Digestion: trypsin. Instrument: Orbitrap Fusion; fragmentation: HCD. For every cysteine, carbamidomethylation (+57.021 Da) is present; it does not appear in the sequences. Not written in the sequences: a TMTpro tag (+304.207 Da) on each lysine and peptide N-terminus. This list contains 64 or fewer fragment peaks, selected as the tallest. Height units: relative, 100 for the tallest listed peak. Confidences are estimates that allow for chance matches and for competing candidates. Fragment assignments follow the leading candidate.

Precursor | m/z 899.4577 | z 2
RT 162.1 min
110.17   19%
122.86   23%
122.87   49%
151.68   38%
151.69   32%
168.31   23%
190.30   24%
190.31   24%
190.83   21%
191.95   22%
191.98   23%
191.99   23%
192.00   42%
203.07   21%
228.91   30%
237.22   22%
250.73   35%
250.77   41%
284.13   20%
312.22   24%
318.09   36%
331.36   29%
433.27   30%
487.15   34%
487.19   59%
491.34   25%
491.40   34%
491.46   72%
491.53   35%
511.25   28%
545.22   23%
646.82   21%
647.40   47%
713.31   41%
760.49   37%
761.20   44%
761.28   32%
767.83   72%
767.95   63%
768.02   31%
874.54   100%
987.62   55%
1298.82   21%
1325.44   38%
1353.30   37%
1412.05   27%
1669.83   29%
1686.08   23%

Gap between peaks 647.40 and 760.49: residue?
Between the peaks lies a gap of 113.09, matching leucine or isoleucine (L/I), for which the residue mass is 113.08.

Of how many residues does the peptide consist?
Peptide length = 13 residues.

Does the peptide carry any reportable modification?
Yes. Modification list: phosphorylation on S12.

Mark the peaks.
- y2-98, 203.07
- y3-98, 318.09
- b1, 433.27
- internal PALND, 511.25
- y5-98, 545.22
- b3, 647.40
- y7-98, 713.31
- b4, 760.49
- b5, 874.54
- b6, 987.62

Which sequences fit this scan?
1. QTLINIPALNDS[+79.9663]D - very high

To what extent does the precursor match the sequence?
The deviation from the calculated m/z of 899.4514 is +7.0 ppm.